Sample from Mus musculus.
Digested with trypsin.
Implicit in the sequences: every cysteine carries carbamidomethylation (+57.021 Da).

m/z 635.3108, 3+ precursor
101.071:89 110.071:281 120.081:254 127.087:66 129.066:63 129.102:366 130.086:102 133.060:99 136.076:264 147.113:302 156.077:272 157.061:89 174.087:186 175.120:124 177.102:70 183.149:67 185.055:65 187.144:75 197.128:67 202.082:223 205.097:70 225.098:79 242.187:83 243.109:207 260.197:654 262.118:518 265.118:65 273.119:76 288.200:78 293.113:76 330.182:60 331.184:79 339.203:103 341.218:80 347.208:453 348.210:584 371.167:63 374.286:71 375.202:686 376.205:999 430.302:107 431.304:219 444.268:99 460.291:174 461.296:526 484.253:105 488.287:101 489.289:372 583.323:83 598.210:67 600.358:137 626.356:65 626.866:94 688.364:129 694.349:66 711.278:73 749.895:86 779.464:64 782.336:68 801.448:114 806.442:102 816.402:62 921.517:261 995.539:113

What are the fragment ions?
{"156.077": "y1 +H", "243.109": "y2 +S", "371.167": "y3 +Q", "484.253": "y4 +L", "583.323": "y5 +V", "921.517": "y8 +PLQ", "816.402": "y14++", "202.082": "b2 +NS", "273.119": "b3 +A", "225.098": "y2-H2O", "694.349": "y6-NH3", "185.055": "b2-NH3", "174.087": "a2", "101.071": "imm. Q", "110.071": "imm. H"}

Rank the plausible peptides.
NSASEEDHLPLQVLQSH
Conf.: very strong

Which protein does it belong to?
Transient receptor potential cation channel subfamily V member 2 (Trpv2, Q9WTR1), residues 740 to 756.

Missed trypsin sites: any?
No.

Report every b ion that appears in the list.
b2 and b3.

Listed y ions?
y1, y2, y3, y4, y5, y8 and y14.